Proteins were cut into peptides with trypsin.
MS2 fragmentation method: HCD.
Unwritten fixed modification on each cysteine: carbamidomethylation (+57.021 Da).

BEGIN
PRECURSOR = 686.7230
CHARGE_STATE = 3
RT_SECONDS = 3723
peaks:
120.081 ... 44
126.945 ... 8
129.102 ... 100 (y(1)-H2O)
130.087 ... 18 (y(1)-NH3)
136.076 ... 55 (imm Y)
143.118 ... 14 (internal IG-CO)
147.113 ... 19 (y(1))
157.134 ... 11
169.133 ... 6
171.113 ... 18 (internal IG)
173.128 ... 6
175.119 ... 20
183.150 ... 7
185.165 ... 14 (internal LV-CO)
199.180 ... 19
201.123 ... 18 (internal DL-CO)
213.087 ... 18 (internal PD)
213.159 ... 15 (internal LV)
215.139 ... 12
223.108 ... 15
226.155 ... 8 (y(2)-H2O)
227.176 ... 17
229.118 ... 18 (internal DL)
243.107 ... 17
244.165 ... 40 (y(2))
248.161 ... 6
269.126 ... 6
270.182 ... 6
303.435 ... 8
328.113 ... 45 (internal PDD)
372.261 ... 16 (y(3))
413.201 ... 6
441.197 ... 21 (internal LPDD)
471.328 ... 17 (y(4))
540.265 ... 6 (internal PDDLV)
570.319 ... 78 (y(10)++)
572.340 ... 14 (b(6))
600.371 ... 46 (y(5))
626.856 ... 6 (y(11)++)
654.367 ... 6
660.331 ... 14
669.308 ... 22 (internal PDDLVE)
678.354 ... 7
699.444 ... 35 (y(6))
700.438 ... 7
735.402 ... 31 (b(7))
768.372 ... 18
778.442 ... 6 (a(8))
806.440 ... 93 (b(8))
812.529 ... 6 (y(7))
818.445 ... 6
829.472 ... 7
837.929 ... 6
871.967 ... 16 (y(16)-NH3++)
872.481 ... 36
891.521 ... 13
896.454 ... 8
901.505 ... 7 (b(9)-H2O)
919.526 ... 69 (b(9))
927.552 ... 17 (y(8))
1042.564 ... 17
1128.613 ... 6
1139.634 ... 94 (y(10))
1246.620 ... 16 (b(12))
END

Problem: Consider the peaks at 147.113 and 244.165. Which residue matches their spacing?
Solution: Taking the difference yields 97.052, in agreement with proline (P), residue mass 97.053.

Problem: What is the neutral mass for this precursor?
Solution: The value is 2057.147 Da, the product of (m/z − 1.00728) and 3.

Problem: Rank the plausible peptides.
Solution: KIGATTYALPDDLVEVKPK
Probability correct: 99%

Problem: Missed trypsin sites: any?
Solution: 1 missed, following K1.

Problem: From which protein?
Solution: Plastin-3 (PLS3, A0A2B4SPX6), residues 1254 to 1272.

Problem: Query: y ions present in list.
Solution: y1, y2, y3, y4, y5, y6, y7, y8, y10 and y11.